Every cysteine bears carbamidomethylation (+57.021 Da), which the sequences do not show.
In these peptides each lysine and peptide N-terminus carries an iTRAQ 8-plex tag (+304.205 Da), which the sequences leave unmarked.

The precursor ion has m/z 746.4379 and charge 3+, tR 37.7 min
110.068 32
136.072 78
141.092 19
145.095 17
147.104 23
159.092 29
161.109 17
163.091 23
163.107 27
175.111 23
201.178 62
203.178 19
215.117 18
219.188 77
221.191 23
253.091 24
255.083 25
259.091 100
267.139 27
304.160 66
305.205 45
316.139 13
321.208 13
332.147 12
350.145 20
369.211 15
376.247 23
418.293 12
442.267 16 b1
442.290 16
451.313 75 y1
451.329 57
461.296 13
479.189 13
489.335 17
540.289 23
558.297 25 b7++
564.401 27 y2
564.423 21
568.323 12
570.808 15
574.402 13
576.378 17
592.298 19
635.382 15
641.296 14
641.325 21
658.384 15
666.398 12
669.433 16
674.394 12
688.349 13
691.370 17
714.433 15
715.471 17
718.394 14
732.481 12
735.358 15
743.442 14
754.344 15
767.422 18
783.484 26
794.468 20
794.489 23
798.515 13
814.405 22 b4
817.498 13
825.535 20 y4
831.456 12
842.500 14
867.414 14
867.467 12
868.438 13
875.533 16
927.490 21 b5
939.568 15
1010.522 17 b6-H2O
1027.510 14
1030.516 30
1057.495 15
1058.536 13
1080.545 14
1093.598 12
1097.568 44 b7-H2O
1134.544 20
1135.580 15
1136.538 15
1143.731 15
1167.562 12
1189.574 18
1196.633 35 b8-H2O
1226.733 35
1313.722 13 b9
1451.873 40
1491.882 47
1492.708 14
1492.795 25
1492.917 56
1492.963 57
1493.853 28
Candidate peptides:
- HQDELTSVVVNFIK (fairly high, 90%)
Calculated mass: 2236.2677 Da
Precursor mass error: +10.8 ppm
Neutral mass: 2236.292 Da

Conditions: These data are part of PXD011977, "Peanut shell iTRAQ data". organism=Arachis hypogaea. Digestion: trypsin. MS instrument: TripleTOF 5600.